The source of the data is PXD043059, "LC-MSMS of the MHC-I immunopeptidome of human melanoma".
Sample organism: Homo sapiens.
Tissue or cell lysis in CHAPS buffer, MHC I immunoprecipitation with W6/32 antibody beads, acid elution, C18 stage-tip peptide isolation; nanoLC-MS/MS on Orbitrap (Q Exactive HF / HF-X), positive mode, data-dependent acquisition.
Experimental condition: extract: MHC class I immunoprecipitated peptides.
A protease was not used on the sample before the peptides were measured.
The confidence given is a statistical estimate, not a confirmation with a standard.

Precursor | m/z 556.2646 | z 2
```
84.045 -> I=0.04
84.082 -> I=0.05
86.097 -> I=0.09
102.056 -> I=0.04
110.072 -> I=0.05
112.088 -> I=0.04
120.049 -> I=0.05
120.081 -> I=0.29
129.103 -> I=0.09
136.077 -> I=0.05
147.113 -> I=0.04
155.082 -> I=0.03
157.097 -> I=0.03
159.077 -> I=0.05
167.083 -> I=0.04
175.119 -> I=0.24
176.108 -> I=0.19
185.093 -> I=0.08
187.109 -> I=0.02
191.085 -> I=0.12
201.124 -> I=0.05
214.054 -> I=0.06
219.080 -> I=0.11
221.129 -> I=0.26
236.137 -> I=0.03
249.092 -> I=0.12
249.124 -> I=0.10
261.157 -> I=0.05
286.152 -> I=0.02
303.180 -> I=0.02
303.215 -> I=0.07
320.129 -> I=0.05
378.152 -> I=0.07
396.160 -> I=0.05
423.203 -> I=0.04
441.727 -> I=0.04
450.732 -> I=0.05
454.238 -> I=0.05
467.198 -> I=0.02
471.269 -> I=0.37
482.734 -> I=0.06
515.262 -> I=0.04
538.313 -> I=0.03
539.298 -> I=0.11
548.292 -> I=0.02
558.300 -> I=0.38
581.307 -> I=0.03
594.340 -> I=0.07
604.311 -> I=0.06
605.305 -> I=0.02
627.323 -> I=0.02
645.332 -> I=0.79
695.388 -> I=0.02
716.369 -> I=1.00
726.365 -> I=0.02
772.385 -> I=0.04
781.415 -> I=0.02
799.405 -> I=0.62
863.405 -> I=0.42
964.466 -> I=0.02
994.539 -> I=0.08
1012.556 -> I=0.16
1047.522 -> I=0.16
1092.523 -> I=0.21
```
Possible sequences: {"FTM[Oxidation]ASSPAQR": 0.99}
Monoisotopic mass: 1110.5128 Da
Intensity explained: 73%
Bond coverage: 8 of 9
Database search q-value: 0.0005
Protein: DNA replication licensing factor MCM2 (MCM2, P49736)
Species: Homo sapiens
Order not fixed by the main ion series: P7-A8
Annotation:
175.119,y1
303.180,y2
471.269,y4
558.300,y5
645.332,y6
716.369,y7
863.405,y8
964.466,y9
482.734,y9^2
249.124,b2
396.160,b3
467.198,b4
286.152,y2-NH3
454.238,y4-NH3
627.323,y6-H2O
799.405,y8-CH4SO
423.203,y8-H2O^2
450.732,y9-CH4SO^2
378.152,b3-H2O
221.129,a2
157.097,int SP-CO
159.077,int AS
167.083,int SP-H2O
185.093,int SP
191.085,int M[Oxidation]A-CO
219.080,int M[Oxidation]A
249.092,int TM[Oxidation]
320.129,int TM[Oxidation]A
84.045,imm(Q-NH3)
112.088,imm(R-NH3)
120.081,imm(F)